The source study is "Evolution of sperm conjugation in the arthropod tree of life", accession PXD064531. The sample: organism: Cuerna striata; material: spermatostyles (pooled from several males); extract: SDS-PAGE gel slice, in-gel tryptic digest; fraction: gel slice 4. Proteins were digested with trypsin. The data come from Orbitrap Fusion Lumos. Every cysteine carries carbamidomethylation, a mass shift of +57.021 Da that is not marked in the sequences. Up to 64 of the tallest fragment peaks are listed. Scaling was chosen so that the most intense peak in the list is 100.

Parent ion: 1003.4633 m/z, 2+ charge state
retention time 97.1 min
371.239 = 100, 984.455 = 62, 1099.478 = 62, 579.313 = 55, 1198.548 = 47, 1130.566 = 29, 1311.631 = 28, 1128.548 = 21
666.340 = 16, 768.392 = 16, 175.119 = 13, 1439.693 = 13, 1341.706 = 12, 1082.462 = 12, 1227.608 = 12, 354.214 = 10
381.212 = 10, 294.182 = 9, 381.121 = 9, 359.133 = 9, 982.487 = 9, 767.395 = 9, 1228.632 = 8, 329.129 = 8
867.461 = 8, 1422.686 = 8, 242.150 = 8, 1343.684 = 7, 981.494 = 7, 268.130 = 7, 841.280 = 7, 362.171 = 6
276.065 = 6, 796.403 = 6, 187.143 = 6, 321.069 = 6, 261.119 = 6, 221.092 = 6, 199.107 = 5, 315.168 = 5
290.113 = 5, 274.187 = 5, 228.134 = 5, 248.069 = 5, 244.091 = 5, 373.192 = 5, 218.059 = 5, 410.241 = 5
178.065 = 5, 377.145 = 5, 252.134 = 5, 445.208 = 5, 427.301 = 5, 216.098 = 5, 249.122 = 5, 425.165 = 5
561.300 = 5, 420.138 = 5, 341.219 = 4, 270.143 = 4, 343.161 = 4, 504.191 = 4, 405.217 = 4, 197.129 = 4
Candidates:
1) YGCSVQLVN(deam)GMFYDPVR	firm, 99%
Mods: deamidation on N9; Molecular formula: C89H132N22O27S2; Calculated monoisotopic mass: 2004.9074 Da; Bonds covered: 11 of 16; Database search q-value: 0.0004; Protein match: Ubiquinone biosynthesis O-methyltransferase, mitochondrial (coq3, A0A1B6FXD2); Position in protein: 267-283; Precursor neutral mass: 2004.912 Da; Stretches of unproven order: Y1-G2, S4-V5, G10-M11, F12-D14
Peak annotations: y3 371.239 | y8 984.455 | y9 1099.478 | y10 1198.548 | y11 1311.631 | y1 175.119 | y12 1439.693 | y9-NH3 1082.462 | y3-NH3 354.214 | b3 381.121 | y12-NH3 1422.686 | int QL 242.150 | y6 796.403 | b2 221.092 | int SVQ 315.168 | y2 274.187 | int VQ 228.134 | int CS 248.069 | int GC 218.059 | int VQL 341.219 | int PV 197.129